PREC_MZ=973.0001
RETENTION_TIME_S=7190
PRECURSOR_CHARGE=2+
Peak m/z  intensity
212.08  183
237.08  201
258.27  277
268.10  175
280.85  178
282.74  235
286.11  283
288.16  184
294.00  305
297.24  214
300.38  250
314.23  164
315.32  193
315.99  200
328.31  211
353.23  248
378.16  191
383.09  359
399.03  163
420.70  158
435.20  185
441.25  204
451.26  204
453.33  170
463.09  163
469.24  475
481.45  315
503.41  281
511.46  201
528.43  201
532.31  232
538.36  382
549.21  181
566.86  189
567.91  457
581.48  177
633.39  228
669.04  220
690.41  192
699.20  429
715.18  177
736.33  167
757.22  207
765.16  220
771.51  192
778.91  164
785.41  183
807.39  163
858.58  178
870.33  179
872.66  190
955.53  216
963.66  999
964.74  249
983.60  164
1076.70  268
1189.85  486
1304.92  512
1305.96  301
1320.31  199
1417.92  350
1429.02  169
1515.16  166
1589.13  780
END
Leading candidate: DGIAGNLDLLGEFIDSPAK 0.99
Modifications: none
Chemical formula: C86H137N21O30
Monoisotopic mass: 1943.9840 Da
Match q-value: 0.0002
Source protein: Proline dehydrogenase (DR_0814, Q9RW55)
Protein positions: 53-71
Species: Deinococcus radiodurans
Neutral mass: 1943.986 Da
Order taken from the database: D1-I3, G5-N6, G11-I14, D15-S16, P17-K19
Fragment assignments: a3 (258.27) | b3-H2O (268.10) | b3 (286.11) | y3-H2O (297.24) | y3 (315.32) | b6-NH3 (511.46) | b6 (528.43) | y9 (963.66) | y9 iso1 (964.74) | y10 (1076.70) | y11 (1189.85) | y12 (1304.92) | y12 iso1 (1305.96) | y13 (1417.92) | b14 (1429.02) | y15 (1589.13)

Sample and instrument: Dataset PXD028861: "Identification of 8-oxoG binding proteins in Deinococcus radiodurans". The sample under study is from Deinococcus radiodurans R1 = ATCC 13939 = DSM 20539. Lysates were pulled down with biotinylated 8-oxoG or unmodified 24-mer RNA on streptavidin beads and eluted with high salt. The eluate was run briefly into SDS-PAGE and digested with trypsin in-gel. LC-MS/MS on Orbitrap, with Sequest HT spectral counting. The digest was prepared with trypsin. The method of fragmentation was HCD. MS2 resolution: low (0.5 m/z tolerance).